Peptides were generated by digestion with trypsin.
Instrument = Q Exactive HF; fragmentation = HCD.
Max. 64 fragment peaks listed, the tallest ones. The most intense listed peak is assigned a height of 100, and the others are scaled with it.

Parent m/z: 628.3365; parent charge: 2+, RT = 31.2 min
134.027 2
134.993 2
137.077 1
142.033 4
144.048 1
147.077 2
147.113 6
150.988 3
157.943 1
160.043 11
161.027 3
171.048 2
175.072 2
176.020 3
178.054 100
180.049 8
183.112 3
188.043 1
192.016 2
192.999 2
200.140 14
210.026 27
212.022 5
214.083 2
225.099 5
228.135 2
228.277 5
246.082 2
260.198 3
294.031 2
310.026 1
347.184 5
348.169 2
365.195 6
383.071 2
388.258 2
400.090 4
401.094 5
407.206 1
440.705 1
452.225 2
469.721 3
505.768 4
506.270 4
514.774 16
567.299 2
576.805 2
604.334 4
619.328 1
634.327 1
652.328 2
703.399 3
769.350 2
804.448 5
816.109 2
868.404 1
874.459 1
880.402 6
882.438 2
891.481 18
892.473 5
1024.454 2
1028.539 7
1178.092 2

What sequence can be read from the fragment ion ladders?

In neutral form, the 2+ precursor at m/z 628.3365 has a mass of 1254.658 Da.

y-ion ladder, read starting at the C-terminus, from H2O plus a proton (19.018):
y1 147.113: +128.095 = K
y2 260.198: +113.085 = L/I
y3 388.258: +128.060 = Q
y5 604.334: +216.076 = tentatively D + T, or E + S, order unknown
y6 703.399: +99.065 = V
y7 804.448: +101.049 = T
y8 891.481: +87.033 = S
y9 1028.539: +137.058 = H
Going from the last y ion to the whole peptide (MH+): 227.13 = tentatively A + R, or L/I + N, or Q + V, order unknown

b series, N-terminal residue first, counted from a proton (1.007):
b2 228.135: +227.128 = tentatively A + R, or L/I + N, or Q + V, order unknown
b3 365.195: +137.060 = H
b4 452.225: +87.030 = S

These steps get as far as [227.128 Da]HSTV[216.076 Da]QLK, leaving the gaps open. Read L as L or I.

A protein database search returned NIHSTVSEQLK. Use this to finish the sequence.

The gap of 227.128 is NI, calculated 227.127.
The gap of 216.076 is SE, calculated 216.075.
Its calculated mass is 1254.657 Da, and the precursor gives 1254.658.

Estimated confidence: very high, 99%
Annotated peaks:
ion	m/z
y1	147.11
a2	200.14
b2	228.14
y2	260.20
b3-H2O	347.18
b3-NH3	348.17
b3	365.20
y3	388.26
b4	452.23
y9-H2O 2+	505.77
y9-H2O 2+ isotope	506.27
y9 2+	514.77
y5	604.33
precursor-H2O 2+	619.33
b6-H2O	634.33
y6	703.40
y7	804.45
y8-NH3	874.46
y8	891.48
y9	1028.54